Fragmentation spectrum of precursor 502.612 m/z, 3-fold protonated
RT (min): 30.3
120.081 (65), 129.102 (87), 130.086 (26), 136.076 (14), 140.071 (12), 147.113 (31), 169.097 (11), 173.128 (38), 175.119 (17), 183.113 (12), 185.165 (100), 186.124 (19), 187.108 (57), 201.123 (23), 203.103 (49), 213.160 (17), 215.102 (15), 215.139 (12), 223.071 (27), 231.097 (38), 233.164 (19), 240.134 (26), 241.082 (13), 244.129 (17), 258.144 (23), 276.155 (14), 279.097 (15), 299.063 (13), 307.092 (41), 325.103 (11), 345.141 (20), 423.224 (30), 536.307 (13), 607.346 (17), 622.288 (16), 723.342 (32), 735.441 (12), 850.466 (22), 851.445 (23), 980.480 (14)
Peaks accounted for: {"147.11": "y1 +K", "276.16": "y2 +E", "423.22": "y3 +F", "536.31": "y4 +I", "607.35": "y5 +A", "735.44": "y6 +K", "850.47": "y7 +D", "213.16": "b2 +LV", "129.10": "y1-H2O", "130.09": "y1-NH3", "258.14": "y2-H2O", "185.17": "a2", "345.14": "TEN internal", "120.08": "immonium F"}
ID: LVTENVDKAIFEK [0.99]
PTMs: none
Elemental formula: C68H112N16O22
Cleavages seen: 8 of 12
Precursor neutral mass: 1504.814 Da
Order not shown by the fragments: L1-V2, T3-V6

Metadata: Experimental condition: organism: Alternaria alternata; material: resting conidia. Protease: trypsin. The instrument in this experiment was Q Exactive.